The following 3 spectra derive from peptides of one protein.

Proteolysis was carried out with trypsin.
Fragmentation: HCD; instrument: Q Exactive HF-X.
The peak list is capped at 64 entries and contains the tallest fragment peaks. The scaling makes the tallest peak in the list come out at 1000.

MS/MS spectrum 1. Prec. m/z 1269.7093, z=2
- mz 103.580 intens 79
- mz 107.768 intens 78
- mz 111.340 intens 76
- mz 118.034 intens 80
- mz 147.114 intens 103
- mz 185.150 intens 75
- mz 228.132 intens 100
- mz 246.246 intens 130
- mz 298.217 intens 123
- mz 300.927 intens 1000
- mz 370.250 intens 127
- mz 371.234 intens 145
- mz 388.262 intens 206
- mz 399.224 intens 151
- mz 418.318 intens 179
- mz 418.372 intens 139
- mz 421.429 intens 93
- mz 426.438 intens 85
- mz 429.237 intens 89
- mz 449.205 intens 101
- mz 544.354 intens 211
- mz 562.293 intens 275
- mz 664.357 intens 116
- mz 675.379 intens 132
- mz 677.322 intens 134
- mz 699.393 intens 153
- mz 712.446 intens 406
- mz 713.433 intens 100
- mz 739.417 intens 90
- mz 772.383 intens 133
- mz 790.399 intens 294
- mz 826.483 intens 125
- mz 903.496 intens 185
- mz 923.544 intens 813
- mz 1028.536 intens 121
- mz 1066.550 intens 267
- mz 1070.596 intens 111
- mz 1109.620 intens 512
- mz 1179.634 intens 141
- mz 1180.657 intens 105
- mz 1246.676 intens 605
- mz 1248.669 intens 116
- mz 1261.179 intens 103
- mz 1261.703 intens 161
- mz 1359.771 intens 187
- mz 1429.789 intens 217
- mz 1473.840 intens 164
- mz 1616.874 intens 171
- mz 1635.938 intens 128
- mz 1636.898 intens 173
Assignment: LGLDYLDLYLIHWPNPAGVQIK
Estimated probability: 0.99
Peak identities:
- mz 103.580 intens 79 <none>
- mz 107.768 intens 78 <none>
- mz 111.340 intens 76 <none>
- mz 118.034 intens 80 <none>
- mz 147.114 intens 103 <y_1>
- mz 185.150 intens 75 <none>
- mz 228.132 intens 100 <none>
- mz 246.246 intens 130 <none>
- mz 298.217 intens 123 <none>
- mz 300.927 intens 1000 <none>
- mz 370.250 intens 127 <y_3-H2O>
- mz 371.234 intens 145 <y_3-NH3>
- mz 388.262 intens 206 <y_3>
- mz 399.224 intens 151 <b_4>
- mz 418.318 intens 179 <none>
- mz 418.372 intens 139 <none>
- mz 421.429 intens 93 <none>
- mz 426.438 intens 85 <none>
- mz 429.237 intens 89 <none>
- mz 449.205 intens 101 <internal GLDY>
- mz 544.354 intens 211 <y_5>
- mz 562.293 intens 275 <b_5>
- mz 664.357 intens 116 <none>
- mz 675.379 intens 132 <b_6>
- mz 677.322 intens 134 <none>
- mz 699.393 intens 153 <none>
- mz 712.446 intens 406 <y_7>
- mz 713.433 intens 100 <none>
- mz 739.417 intens 90 <none>
- mz 772.383 intens 133 <b_7-H2O>
- mz 790.399 intens 294 <b_7>
- mz 826.483 intens 125 <y_8>
- mz 903.496 intens 185 <b_8>
- mz 923.544 intens 813 <y_9>
- mz 1028.536 intens 121 <none>
- mz 1066.550 intens 267 <b_9>
- mz 1070.596 intens 111 <y_18++>
- mz 1109.620 intens 512 <y_10>
- mz 1179.634 intens 141 <b_10>
- mz 1180.657 intens 105 <none>
- mz 1246.676 intens 605 <y_11>
- mz 1248.669 intens 116 <none>
- mz 1261.179 intens 103 <precursor-NH3++>
- mz 1261.703 intens 161 <none>
- mz 1359.771 intens 187 <y_12>
- mz 1429.789 intens 217 <b_12>
- mz 1473.840 intens 164 <none>
- mz 1616.874 intens 171 <none>
- mz 1635.938 intens 128 <y_14>
- mz 1636.898 intens 173 <none>

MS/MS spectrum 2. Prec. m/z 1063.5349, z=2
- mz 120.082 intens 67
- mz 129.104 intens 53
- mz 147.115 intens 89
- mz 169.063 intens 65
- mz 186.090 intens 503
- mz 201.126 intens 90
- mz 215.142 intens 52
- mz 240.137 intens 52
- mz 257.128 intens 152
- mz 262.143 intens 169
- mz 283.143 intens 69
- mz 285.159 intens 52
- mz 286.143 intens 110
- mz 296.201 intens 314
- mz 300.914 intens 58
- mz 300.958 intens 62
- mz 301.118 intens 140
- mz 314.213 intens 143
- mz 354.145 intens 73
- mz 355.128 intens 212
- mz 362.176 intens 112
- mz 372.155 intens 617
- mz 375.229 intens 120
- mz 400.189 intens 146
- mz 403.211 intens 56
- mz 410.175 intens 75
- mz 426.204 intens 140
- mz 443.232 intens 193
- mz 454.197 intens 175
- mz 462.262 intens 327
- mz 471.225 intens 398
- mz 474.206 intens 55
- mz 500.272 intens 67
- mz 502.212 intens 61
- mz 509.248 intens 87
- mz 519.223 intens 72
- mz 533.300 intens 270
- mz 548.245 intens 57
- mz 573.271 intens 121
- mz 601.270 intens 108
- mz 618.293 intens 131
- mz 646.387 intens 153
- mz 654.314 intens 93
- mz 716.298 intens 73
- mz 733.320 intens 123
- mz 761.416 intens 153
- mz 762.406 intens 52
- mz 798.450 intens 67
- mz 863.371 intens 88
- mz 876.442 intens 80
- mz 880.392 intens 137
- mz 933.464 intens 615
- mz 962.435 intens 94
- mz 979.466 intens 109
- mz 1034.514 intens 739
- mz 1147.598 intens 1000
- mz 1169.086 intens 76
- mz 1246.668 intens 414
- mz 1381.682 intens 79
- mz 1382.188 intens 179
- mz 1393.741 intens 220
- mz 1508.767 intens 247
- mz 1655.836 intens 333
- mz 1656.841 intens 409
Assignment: ANADVFDFVLTGDDIASLDK
Estimated probability: 0.99
Peak identities:
- mz 120.082 intens 67 <immonium F>
- mz 129.104 intens 53 <y_1-H2O>
- mz 147.115 intens 89 <y_1>
- mz 169.063 intens 65 <b_2-NH3>
- mz 186.090 intens 503 <b_2>
- mz 201.126 intens 90 <internal SL>
- mz 215.142 intens 52 <internal LT>
- mz 240.137 intens 52 <none>
- mz 257.128 intens 152 <b_3>
- mz 262.143 intens 169 <y_2>
- mz 283.143 intens 69 <none>
- mz 285.159 intens 52 <none>
- mz 286.143 intens 110 <internal ADV>
- mz 296.201 intens 314 <internal VLT-H2O>
- mz 300.914 intens 58 <none>
- mz 300.958 intens 62 <none>
- mz 301.118 intens 140 <internal NAD>
- mz 314.213 intens 143 <internal VLT>
- mz 354.145 intens 73 <b_4-H2O>
- mz 355.128 intens 212 <b_4-NH3>
- mz 362.176 intens 112 <internal DVF>
- mz 372.155 intens 617 <b_4>
- mz 375.229 intens 120 <y_3>
- mz 400.189 intens 146 <internal NADV>
- mz 403.211 intens 56 <none>
- mz 410.175 intens 75 <internal FDF>
- mz 426.204 intens 140 <none>
- mz 443.232 intens 193 <a_5>
- mz 454.197 intens 175 <b_5-NH3>
- mz 462.262 intens 327 <y_4>
- mz 471.225 intens 398 <b_5>
- mz 474.206 intens 55 <none>
- mz 500.272 intens 67 <none>
- mz 502.212 intens 61 <none>
- mz 509.248 intens 87 <y_10-NH3++>
- mz 519.223 intens 72 <none>
- mz 533.300 intens 270 <y_5>
- mz 548.245 intens 57 <none>
- mz 573.271 intens 121 <none>
- mz 601.270 intens 108 <b_6-NH3>
- mz 618.293 intens 131 <b_6>
- mz 646.387 intens 153 <y_6>
- mz 654.314 intens 93 <none>
- mz 716.298 intens 73 <b_7-NH3>
- mz 733.320 intens 123 <b_7>
- mz 761.416 intens 153 <y_7>
- mz 762.406 intens 52 <none>
- mz 798.450 intens 67 <none>
- mz 863.371 intens 88 <b_8-NH3>
- mz 876.442 intens 80 <y_8>
- mz 880.392 intens 137 <b_8>
- mz 933.464 intens 615 <y_9>
- mz 962.435 intens 94 <b_9-NH3>
- mz 979.466 intens 109 <b_9>
- mz 1034.514 intens 739 <y_10>
- mz 1147.598 intens 1000 <y_11>
- mz 1169.086 intens 76 <none>
- mz 1246.668 intens 414 <y_12>
- mz 1381.682 intens 79 <none>
- mz 1382.188 intens 179 <none>
- mz 1393.741 intens 220 <y_13>
- mz 1508.767 intens 247 <y_14>
- mz 1655.836 intens 333 <y_15>
- mz 1656.841 intens 409 <y_15 isotope>

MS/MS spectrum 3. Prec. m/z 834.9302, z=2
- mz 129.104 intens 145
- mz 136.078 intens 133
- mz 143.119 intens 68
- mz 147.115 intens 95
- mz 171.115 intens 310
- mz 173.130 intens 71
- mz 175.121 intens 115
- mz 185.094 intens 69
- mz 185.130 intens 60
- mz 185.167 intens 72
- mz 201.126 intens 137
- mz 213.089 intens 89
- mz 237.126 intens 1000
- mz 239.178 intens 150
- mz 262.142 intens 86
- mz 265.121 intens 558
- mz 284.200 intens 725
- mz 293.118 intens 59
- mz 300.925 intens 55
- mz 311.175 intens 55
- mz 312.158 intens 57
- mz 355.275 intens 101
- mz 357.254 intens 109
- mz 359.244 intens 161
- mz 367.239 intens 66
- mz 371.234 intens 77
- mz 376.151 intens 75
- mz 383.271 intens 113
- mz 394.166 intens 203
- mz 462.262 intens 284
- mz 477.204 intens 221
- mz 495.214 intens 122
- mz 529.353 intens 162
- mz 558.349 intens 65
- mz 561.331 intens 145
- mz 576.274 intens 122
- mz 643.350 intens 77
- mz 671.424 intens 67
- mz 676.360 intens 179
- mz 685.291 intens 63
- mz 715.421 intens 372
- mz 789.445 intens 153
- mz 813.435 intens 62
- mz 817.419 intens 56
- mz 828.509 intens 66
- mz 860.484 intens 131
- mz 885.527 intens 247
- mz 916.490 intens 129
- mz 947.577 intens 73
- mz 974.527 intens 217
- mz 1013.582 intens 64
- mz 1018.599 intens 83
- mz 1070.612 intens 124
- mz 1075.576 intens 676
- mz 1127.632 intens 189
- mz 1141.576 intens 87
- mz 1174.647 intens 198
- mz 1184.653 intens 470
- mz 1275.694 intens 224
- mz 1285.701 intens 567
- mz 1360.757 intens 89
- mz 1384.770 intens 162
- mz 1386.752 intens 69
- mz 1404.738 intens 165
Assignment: TYETVTNALDVSLDK
Estimated probability: 0.99
Peak identities:
- mz 129.104 intens 145 <y_1-H2O>
- mz 136.078 intens 133 <immonium Y>
- mz 143.119 intens 68 <none>
- mz 147.115 intens 95 <y_1>
- mz 171.115 intens 310 <none>
- mz 173.130 intens 71 <internal TV-CO>
- mz 175.121 intens 115 <none>
- mz 185.094 intens 69 <none>
- mz 185.130 intens 60 <internal AL>
- mz 185.167 intens 72 <none>
- mz 201.126 intens 137 <internal TV>
- mz 213.089 intens 89 <none>
- mz 237.126 intens 1000 <a_2>
- mz 239.178 intens 150 <none>
- mz 262.142 intens 86 <y_2>
- mz 265.121 intens 558 <b_2>
- mz 284.200 intens 725 <none>
- mz 293.118 intens 59 <internal YE>
- mz 300.925 intens 55 <none>
- mz 311.175 intens 55 <none>
- mz 312.158 intens 57 <none>
- mz 355.275 intens 101 <none>
- mz 357.254 intens 109 <none>
- mz 359.244 intens 161 <none>
- mz 367.239 intens 66 <none>
- mz 371.234 intens 77 <none>
- mz 376.151 intens 75 <b_3-H2O>
- mz 383.271 intens 113 <none>
- mz 394.166 intens 203 <b_3>
- mz 462.262 intens 284 <y_4>
- mz 477.204 intens 221 <b_4-H2O>
- mz 495.214 intens 122 <b_4>
- mz 529.353 intens 162 <none>
- mz 558.349 intens 65 <none>
- mz 561.331 intens 145 <y_5>
- mz 576.274 intens 122 <b_5-H2O>
- mz 643.350 intens 77 <none>
- mz 671.424 intens 67 <none>
- mz 676.360 intens 179 <y_6>
- mz 685.291 intens 63 <none>
- mz 715.421 intens 372 <none>
- mz 789.445 intens 153 <y_7>
- mz 813.435 intens 62 <none>
- mz 817.419 intens 56 <none>
- mz 828.509 intens 66 <none>
- mz 860.484 intens 131 <y_8>
- mz 885.527 intens 247 <none>
- mz 916.490 intens 129 <none>
- mz 947.577 intens 73 <none>
- mz 974.527 intens 217 <y_9>
- mz 1013.582 intens 64 <none>
- mz 1018.599 intens 83 <none>
- mz 1070.612 intens 124 <none>
- mz 1075.576 intens 676 <y_10>
- mz 1127.632 intens 189 <none>
- mz 1141.576 intens 87 <none>
- mz 1174.647 intens 198 <y_11>
- mz 1184.653 intens 470 <none>
- mz 1275.694 intens 224 <y_12>
- mz 1285.701 intens 567 <none>
- mz 1360.757 intens 89 <none>
- mz 1384.770 intens 162 <none>
- mz 1386.752 intens 69 <none>
- mz 1404.738 intens 165 <y_13>
Looks chimeric with: VAIVTGGGQGIGEGIALR (2+, m/z 834.49): b_2 at 171.12 | y_1 at 175.12 | b_3 at 284.20 | y_3 at 359.24 | b_4 at 383.27 | y_5 at 529.35 | y_7 at 715.42 | y_8 at 828.51 | y_9 at 885.53 | y_10 at 1013.58 | y_11 at 1070.61 | y_12 at 1127.63 | y_13 at 1184.65 | y_14 at 1285.70 | y_15 at 1384.77

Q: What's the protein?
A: Aldo/keto reductase (C122C_1713, A0A9Q3SY42, Leuconostoc gasicomitatum).

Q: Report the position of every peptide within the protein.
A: TYETVTNALDVSLDK (84-98), LGLDYLDLYLIHWPNPAGVQIK (99-120), ANADVFDFVLTGDDIASLDK (251-270).

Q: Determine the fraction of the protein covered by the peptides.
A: Coverage: 57 of 286 residues, 20%.